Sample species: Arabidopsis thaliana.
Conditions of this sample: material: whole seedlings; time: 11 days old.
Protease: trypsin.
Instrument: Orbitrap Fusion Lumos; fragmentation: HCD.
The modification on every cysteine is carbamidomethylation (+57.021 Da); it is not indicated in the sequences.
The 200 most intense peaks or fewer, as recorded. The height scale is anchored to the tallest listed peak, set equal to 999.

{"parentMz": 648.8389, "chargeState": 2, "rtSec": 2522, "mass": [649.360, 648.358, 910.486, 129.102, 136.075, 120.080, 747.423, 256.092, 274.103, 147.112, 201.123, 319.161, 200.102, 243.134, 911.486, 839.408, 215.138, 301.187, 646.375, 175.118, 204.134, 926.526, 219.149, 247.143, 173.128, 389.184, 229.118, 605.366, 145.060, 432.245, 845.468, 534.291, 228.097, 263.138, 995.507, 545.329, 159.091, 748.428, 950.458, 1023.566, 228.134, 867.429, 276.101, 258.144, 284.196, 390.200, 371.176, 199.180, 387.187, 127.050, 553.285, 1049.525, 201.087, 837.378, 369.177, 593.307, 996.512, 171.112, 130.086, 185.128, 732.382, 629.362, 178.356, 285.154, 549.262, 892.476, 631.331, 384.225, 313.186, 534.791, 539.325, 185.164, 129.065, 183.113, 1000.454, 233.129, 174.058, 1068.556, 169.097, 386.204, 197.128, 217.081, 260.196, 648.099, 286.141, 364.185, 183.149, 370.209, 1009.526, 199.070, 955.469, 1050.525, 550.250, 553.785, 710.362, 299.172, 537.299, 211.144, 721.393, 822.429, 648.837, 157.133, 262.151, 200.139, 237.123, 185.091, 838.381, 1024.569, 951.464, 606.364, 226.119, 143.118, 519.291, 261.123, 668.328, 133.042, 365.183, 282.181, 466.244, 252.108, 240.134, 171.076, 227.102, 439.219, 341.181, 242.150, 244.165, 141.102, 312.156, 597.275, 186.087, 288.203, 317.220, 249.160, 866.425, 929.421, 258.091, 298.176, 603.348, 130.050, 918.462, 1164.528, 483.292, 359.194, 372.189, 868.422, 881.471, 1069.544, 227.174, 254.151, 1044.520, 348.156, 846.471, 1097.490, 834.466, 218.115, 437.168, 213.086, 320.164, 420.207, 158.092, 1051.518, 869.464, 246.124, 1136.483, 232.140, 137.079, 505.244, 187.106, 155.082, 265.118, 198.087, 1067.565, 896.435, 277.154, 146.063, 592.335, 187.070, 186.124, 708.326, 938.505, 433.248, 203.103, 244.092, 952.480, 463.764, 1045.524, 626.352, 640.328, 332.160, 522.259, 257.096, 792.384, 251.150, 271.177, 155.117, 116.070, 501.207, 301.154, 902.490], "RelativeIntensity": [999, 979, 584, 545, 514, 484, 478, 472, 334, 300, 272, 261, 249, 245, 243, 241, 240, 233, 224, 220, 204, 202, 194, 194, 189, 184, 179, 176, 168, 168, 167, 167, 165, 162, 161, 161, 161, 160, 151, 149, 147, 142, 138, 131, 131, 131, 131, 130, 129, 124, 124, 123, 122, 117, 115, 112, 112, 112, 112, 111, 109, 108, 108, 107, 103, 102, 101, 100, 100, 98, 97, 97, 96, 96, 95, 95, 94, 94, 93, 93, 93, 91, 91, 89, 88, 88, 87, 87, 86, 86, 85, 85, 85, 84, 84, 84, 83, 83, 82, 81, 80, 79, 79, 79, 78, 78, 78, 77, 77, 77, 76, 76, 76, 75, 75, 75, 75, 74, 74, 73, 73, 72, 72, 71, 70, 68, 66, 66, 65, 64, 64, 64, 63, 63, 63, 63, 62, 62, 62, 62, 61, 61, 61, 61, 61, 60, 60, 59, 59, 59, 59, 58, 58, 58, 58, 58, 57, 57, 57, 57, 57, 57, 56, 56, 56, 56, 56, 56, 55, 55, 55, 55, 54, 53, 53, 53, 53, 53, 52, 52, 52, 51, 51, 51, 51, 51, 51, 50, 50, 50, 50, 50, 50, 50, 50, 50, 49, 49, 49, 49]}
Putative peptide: GSELYTTLIDGK
How sure: 0.99
Other candidates: n/a
Modifications: none
Molecular formula: C57H93N13O21
Precursor mass error: +1.8 ppm
Intensity explained: 27%
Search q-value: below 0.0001
Observed mass: 1295.663 Da
Residues the ladder does not order: G1-S2
Peaks accounted for: 910.49 [y8], 129.10 [y1-18], 136.08 [imm Y], 747.42 [y7], 256.09 [b3-18], 274.10 [b3], 147.11 [y1], 319.16 [y3], 911.49 [y8 iso1], 646.38 [y6], 204.13 [y2], 145.06 [b2], 432.25 [y4], 545.33 [y5], 748.43 [y7 iso1], 1023.57 [y9], 387.19 [b4], 127.05 [b2-18], 369.18 [b4-18], 130.09 [y1-17], 892.48 [y8-18], 286.14 [internal IDG], 550.25 [b5], 648.84 [precursor^2], 1024.57 [y9 iso1], 359.19 [a4], 320.16 [y3 iso1], 137.08 [imm Y iso1], 187.11 [y2-17], 186.12 [y2-18], 433.25 [y4 iso1], 640.33 [precursor-17^2], 522.26 [a5], 257.10 [b3-18 iso1], 301.15 [y3-18]
Probable co-eluting peptide: FVVLEDTPYGR, charge 2, m/z 648.34; its peaks: 175.12 [y1], 232.14 [y2], 247.14 [b2], 593.31 [y5], 708.33 [y6], 837.38 [y7], 950.46 [y8], 1049.53 [y9]